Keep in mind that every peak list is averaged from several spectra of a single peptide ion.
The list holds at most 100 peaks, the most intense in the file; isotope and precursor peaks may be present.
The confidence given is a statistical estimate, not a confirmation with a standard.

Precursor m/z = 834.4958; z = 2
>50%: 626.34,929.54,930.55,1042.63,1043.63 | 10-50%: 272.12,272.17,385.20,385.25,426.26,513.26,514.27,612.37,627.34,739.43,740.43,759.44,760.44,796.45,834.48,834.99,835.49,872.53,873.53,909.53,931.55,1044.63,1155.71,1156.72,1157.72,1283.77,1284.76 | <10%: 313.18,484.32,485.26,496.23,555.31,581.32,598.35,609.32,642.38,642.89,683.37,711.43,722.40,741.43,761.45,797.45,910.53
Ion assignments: b3 272.12, y2 272.17, internal ALQ 313.18, b4 385.20, y3 385.25, internal ALQI 426.26, y4 484.32, a5 485.26, b5-NH3 496.23, b5 513.26, b5 isotope 514.27, a6 598.35, b6-NH3 609.32, y5 612.37, b6 626.34, b6 isotope 627.34, y11++ 642.38, y11++ isotope 642.89, a7 711.43, b7-NH3 722.40, b7 739.43, b7 isotope 740.43, b7 2nd isotope 741.43, y6 759.44, y6 isotope 760.44, y6 2nd isotope 761.45, b8 796.45, b8 isotope 797.45, precursor++ 834.48, precursor++ isotope 834.99, precursor++ 2nd isotope 835.49, y7 872.53, y7 isotope 873.53, b9 909.53, b9 isotope 910.53, y8 929.54, y8 isotope 930.55, y8 2nd isotope 931.55, y9 1042.63, y9 isotope 1043.63, y9 2nd isotope 1044.63, y10 1155.71, y10 isotope 1156.72, y10 2nd isotope 1157.72
Ranking:
- AEALQILGLFQVLPR, very high
Mods: none
Share of listed intensity explained: 95%
Bonds covered: 11 of 14

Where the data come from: The biological source of the sample is Zea mays. Note that fragmentation was by CID.